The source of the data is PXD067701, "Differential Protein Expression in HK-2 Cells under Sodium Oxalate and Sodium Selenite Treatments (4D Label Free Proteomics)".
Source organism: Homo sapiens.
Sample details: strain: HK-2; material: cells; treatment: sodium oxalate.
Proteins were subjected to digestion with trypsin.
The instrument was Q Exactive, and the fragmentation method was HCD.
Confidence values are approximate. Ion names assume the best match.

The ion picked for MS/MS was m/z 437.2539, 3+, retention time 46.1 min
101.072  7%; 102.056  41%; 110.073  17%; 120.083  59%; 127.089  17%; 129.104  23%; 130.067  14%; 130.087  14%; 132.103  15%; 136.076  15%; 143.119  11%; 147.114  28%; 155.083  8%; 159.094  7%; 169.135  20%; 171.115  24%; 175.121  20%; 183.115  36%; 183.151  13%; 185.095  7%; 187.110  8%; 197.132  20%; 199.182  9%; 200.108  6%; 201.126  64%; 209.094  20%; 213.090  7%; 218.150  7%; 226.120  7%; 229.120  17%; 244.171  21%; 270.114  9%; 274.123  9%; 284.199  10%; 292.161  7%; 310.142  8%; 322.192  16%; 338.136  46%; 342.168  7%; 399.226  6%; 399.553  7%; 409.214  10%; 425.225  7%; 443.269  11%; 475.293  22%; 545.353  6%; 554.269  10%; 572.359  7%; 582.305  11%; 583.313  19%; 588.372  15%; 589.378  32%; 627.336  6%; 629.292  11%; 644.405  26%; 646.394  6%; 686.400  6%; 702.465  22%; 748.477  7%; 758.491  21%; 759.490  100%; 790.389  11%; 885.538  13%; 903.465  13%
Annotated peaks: 175.121 -> y1 | 200.108 -> y3²⁺ | 790.389 -> y6 | 903.465 -> y7 | 399.553 -> y10³⁺ | 183.151 -> a2 | 110.073 -> H immonium | 136.076 -> Y immonium
Suggested sequence: LPPVLYDIHSR 90%
PTMs: none; Calculated monoisotopic mass: 1308.7190 Da; Intensity explained: 9%; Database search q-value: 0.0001; Species: Homo sapiens; Precursor neutral mass: 1308.740 Da